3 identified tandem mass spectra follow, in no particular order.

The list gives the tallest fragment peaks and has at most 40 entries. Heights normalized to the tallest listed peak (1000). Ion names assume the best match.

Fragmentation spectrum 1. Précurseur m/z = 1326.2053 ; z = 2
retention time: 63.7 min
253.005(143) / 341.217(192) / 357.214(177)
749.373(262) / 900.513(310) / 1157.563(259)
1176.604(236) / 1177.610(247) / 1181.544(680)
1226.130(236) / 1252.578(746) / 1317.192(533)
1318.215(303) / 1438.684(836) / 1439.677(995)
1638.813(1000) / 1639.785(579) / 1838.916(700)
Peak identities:
m/z 1638.813: y20
m/z 1439.677: y18+i
m/z 1438.684: y18
m/z 1252.578: y16
m/z 1838.916: y22
m/z 1181.544: y15
m/z 1317.192: precursor-18(2+)
m/z 900.513: b10
m/z 749.373: y9
m/z 1176.604: y28(2+)
m/z 1226.130: y29(2+)
m/z 357.214: b4
Peptide: SLVGLGGTKSISISVAGGGGGFGAAGGFGGR
Estimated probability: 90%
Matched intensity: 80%; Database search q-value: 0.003; Observed mass: 2650.396 Da

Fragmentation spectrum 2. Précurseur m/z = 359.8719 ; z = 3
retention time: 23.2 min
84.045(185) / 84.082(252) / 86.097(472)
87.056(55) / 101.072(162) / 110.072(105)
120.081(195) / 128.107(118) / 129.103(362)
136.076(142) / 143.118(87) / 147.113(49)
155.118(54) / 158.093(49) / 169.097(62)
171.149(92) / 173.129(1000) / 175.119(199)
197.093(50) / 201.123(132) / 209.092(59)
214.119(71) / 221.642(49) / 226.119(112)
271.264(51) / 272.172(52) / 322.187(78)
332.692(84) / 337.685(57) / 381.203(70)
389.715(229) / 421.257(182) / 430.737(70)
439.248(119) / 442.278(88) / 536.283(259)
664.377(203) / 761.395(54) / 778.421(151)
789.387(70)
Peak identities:
m/z 173.129: a2
m/z 536.283: y4
m/z 84.082: imm(K-17)
m/z 389.715: y6(2+)
m/z 664.377: y5
m/z 175.119: y1
m/z 120.081: imm(F)
m/z 421.257: y3
m/z 778.421: y6
m/z 201.123: b2
m/z 439.248: y7(2+)
m/z 332.692: y5(2+)
m/z 322.187: y2
m/z 214.119: int VN
m/z 430.737: y7-17(2+)
m/z 381.203: y6-17(2+)
m/z 87.056: imm(N)
m/z 761.395: y6-17
m/z 158.093: y1-17
Peptide: TVVNKDVFR
Estimated probability: 99%
Matched intensity: 58%; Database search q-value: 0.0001; Observed mass: 1076.594 Da

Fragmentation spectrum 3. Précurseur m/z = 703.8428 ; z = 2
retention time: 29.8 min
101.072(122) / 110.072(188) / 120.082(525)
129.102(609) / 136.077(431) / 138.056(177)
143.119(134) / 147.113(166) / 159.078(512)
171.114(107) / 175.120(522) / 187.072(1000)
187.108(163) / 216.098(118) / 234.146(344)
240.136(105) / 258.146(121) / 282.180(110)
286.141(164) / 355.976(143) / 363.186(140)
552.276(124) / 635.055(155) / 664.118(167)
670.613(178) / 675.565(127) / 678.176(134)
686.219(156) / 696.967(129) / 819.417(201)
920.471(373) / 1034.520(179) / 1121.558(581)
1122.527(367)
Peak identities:
m/z 187.072: b2
m/z 129.102: y1-18
m/z 1121.558: y10
m/z 159.078: a2
m/z 920.471: y8
m/z 234.146: y2
m/z 819.417: y7
m/z 1034.520: y9
m/z 147.113: y1
m/z 286.141: b3
m/z 187.108: int VS
m/z 363.186: y3
m/z 143.119: int AV-28
m/z 552.276: y10-18(2+)
m/z 101.072: imm(Q)
m/z 258.146: a3
m/z 216.098: int NT
m/z 171.114: int AV
Peptide: DAVSNTTNQLESK
Estimated probability: 98%
Matched intensity: 59%; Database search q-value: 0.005; Observed mass: 1405.671 Da

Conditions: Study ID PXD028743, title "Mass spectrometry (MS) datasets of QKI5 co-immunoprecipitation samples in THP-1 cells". Taxonomy: Homo sapiens. Nuclei isolated by subcellular fractionation, lysed in RIPA buffer, immunoprecipitated with anti-QKI5 or IgG plus protein A beads; eluates run on SDS-PAGE, bands excised, in-gel trypsin digestion, desalting; LC-MS/MS on Q Exactive. Experimental condition: strain: THP-1; material: nuclear lysate; treatment: anti-QKI5 immunoprecipitation. Enzyme used for proteolysis: trypsin. Instrument: Q Exactive; fragmentation: HCD.